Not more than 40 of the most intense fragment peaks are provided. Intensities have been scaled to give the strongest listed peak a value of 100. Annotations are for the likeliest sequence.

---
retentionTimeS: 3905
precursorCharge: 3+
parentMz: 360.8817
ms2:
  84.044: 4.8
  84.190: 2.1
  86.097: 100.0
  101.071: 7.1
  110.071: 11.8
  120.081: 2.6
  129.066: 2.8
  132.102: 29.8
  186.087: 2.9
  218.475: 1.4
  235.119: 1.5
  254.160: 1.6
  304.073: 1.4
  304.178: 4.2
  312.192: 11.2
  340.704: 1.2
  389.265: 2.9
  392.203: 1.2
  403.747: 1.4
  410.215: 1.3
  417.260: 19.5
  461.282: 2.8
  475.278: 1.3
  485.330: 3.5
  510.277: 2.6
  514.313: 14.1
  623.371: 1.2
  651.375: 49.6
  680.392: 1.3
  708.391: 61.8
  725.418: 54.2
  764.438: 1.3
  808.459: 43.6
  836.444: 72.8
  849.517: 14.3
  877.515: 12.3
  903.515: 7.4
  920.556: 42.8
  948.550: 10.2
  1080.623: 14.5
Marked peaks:
ion	m/z
y1 +L	132.10
b2 +RF	304.18
b3 +L	417.26
b4 +P	514.31
b5 +H	651.38
b6 +G	708.39
b7 +Q	836.44
b8^2 +L	475.28
b7-17^2	410.22
a3	389.27
a7	808.46
precursor	1080.62
internal GQ	186.09
internal PH	235.12
Imm-Q-17	84.04
Imm-L/I	86.10
Imm-Q	101.07
Imm-H	110.07
Imm-F	120.08
Best candidate: RFLPHGQLL
Conf.: 0.99
Elemental formula: C51H81N15O11 | Error: -0.7 ppm | Intensity explained: 71% | Cleavages seen: 7 of 8 | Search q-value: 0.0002 | Protein: AP-5 complex subunit sigma-1 (AP5S1, Q9NUS5) | Species: Homo sapiens | Residues the ladder does not order: R1-F2

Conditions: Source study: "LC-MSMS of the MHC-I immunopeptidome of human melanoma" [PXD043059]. Biological source: Homo sapiens. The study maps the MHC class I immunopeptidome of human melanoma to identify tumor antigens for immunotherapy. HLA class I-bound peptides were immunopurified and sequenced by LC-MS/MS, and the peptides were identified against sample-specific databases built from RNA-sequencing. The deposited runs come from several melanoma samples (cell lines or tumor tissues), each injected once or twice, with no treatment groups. Experimental condition: extract: MHC class I immunoprecipitated peptides. Digestion enzyme: none used. The mass spectrometer was orbitrap.